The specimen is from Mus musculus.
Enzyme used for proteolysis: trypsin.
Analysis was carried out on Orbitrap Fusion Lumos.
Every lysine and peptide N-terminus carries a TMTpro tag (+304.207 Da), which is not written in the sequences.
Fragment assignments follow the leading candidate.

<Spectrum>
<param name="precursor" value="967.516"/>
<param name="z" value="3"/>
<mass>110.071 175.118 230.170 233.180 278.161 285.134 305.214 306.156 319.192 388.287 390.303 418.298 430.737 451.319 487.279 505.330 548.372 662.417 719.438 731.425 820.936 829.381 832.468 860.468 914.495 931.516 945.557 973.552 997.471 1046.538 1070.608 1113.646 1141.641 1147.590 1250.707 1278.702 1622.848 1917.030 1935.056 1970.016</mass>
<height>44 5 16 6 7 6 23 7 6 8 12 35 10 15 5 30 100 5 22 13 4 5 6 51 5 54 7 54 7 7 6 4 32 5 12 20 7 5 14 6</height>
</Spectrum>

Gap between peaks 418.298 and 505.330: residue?
Gap of 87.032 observed, consistent with residue mass 87.032 for serine (S).

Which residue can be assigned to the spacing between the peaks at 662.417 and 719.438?
Here the gap is 57.021, a match for glycine (G) with its residue mass of 57.021.

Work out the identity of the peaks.
y1 (451.32); y2 (548.37); y3 (662.42); y4 (719.44); y6 (931.52); y7 (1046.54); y8 (1147.59); b1 (418.30); b2 (505.33); b4 (731.43); b5 (860.47); b6 (973.55); b7 (1070.61); b8 (1141.64); b9 (1278.70); b13^2 (820.94); b16 (1970.02); y6-NH3 (914.50); a1 (390.30); a5 (832.47); a6 (945.56); a8 (1113.65); a9 (1250.71); int. HF (285.13); int. PAH (306.16); imm H (110.07); tag ion (305.21)

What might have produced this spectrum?
ISPEELPAHFGGTLTDPDGNPK
Conf.: near certain, 99%

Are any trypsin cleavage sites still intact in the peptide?
It has none.

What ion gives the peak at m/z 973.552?
m/z 973.552 is identified as b6, representing the first 6 residues (ISPEEL), charge 1+.

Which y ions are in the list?
y1, y2, y3, y4, y6, y7 and y8.